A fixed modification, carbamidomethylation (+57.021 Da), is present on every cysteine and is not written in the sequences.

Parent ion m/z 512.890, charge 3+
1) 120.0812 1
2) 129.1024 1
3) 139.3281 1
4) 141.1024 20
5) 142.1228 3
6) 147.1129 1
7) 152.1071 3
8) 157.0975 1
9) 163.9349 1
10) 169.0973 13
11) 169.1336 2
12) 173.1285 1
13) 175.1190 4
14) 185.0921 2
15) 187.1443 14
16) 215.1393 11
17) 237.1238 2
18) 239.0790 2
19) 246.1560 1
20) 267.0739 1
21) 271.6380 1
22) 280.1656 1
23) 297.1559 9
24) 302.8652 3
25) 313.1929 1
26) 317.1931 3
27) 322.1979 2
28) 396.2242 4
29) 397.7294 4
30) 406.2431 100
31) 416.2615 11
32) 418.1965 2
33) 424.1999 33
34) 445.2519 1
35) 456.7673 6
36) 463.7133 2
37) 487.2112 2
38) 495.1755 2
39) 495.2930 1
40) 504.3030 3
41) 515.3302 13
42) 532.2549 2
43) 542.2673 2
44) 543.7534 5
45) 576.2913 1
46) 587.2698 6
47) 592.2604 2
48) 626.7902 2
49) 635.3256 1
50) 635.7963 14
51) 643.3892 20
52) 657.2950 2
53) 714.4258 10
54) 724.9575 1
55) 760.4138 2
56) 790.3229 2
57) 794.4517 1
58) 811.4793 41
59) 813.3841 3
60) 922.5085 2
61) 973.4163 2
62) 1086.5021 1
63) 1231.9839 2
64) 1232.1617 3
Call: S(ph)VPSLCGVDHTER
Posterior probability: 90%
Modifications: phosphorylation on S1
Calculated mass: 1535.6440 Da
Cleavages seen: 8 of 12
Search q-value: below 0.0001
Protein's organism: Homo sapiens
Precursor neutral mass: 1535.648 Da
Stretches of unproven order: S1-V2, G7-V8, H10-E12
Fragment annotation: 169.10 -> b2-98, 175.12 -> y1, 239.08 -> a2, 267.07 -> b2, 271.64 -> y4(2+), 424.20 -> y11(3+), 487.21 -> y8(2+), 542.27 -> y4, 543.75 -> y9(2+), 587.27 -> y10(2+), 626.79 -> y11-18(2+), 635.80 -> y11(2+), 657.30 -> y5, 813.38 -> y7, 973.42 -> y8, 1086.50 -> y9

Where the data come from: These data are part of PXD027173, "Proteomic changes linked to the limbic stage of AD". Organism: Homo sapiens. Sample details: material: brain tissue, entorhinal cortex; clinical group: Alzheimer's disease (Braak stage III-IV); extract: Fe(III)-IMAC phosphopeptide enrichment. The protease here was trypsin. Mass spectrometer: Q Exactive HF. Fragmentation method: HCD.